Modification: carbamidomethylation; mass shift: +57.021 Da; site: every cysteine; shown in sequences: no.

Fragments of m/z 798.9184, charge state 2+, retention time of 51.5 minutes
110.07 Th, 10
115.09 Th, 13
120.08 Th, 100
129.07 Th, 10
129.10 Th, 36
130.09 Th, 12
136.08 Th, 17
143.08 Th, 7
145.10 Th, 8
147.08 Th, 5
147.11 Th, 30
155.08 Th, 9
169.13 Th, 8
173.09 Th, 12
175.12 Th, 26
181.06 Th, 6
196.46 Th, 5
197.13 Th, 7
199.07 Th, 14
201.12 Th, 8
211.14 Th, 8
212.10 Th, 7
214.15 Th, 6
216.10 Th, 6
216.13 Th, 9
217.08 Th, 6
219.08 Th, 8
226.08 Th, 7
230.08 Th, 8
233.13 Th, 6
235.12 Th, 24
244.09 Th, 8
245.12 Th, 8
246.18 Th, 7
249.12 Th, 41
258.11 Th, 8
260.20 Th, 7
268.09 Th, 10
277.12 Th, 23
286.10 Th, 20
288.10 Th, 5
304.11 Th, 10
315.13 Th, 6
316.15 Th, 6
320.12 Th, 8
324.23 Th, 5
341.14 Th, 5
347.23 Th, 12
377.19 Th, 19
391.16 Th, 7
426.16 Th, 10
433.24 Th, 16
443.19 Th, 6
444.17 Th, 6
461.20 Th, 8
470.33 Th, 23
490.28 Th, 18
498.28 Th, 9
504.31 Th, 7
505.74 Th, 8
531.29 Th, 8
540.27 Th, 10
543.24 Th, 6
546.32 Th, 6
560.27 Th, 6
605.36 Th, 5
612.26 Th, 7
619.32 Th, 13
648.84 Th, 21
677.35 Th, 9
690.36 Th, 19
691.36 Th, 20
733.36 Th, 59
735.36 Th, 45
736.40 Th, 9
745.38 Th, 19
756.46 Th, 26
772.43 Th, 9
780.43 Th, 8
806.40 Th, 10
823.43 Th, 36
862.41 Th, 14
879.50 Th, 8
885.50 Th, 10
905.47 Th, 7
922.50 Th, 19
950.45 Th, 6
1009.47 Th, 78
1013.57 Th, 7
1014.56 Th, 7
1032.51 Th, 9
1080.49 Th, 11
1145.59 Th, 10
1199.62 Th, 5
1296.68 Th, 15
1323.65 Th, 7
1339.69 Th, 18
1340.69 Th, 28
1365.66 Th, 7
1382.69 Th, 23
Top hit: TAAGPGEQEPLLSQAK - 99%
PTMs: none
Elemental formula: C68H113N19O25
Mass error: +4.2 ppm
Share of listed intensity explained: 18%
Bond coverage: 10 of 15
Neutral mass: 1595.822 Da
Order not shown by the fragments: T1-A2, G6-E7, P10-L11, S13-A15
What each peak is:
129.10,y1-H2O+
130.09,y1-NH3+
145.10,a2+
147.11,y1+
155.08,b2-H2O+
173.09,b2+
201.12,y2-NH3+
216.13,a3+
433.24,y4+
546.32,y5+
648.84,y12++
677.35,y13++
756.46,y7+
885.50,y8+
1013.57,y9+
1014.56,y9+ isotope
1199.62,y11+
1296.68,y12+

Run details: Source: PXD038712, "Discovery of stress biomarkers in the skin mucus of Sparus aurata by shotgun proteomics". The analysed material came from Sparus aurata. Sample conditions: material: skin mucus; treatment: hypoxia. Protease: trypsin. The measurements were made on Q Exactive.